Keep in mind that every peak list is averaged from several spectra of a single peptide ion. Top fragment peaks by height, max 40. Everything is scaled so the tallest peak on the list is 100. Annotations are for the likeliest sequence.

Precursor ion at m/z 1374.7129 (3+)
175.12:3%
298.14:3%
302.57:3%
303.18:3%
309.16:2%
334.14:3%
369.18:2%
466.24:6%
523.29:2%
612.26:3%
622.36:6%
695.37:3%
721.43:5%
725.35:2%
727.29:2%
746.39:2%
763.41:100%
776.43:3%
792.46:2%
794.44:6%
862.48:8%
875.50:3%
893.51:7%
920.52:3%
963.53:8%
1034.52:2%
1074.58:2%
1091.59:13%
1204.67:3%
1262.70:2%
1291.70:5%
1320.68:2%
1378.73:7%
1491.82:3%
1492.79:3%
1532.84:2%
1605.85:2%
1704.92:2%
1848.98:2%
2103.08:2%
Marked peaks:
* 175.12 = y1 +R
* 303.18 = y2 +Q
* 466.24 = y3 +Y
* 763.41 = y6 +PSL
* 862.48 = y7 +V
* 963.53 = y8 +T
* 1091.59 = y9 +Q
* 1204.67 = y10 +I
* 1291.70 = y11 +S
* 1378.73 = y12 +S
* 1491.82 = y13 +L
* 2103.08 = y19
* 695.37 = b7
* 794.44 = b8 +V
* 893.51 = b9 +V
* 1262.70 = b13
* 1605.85 = b16 +DDI
* 1704.92 = b17 +V
* 776.43 = b8-H2O
* 875.50 = b9-H2O
* 298.14 = internal PAE
* 309.16 = internal PPN
* 369.18 = internal PAEA
* 523.29 = internal PPNTL
* 612.26 = internal PAEANE
* 622.36 = internal PPNTLV
Match: ATPPNTLVVAQGLDDIVSLDPAEANELSSIQTVPSLYQR - very strong
Mods: none
Formula: C180H293N47O63
Share of listed intensity explained: 85%
Backbone bonds with an ion: 18 of 38
Order not fixed by the main ion series: A1-L7, A10-L13, D14-I16, S18-D20, P21-E26, P34-L36

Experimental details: The specimen is from Escherichia coli. MS2 fragmentation method: HCD.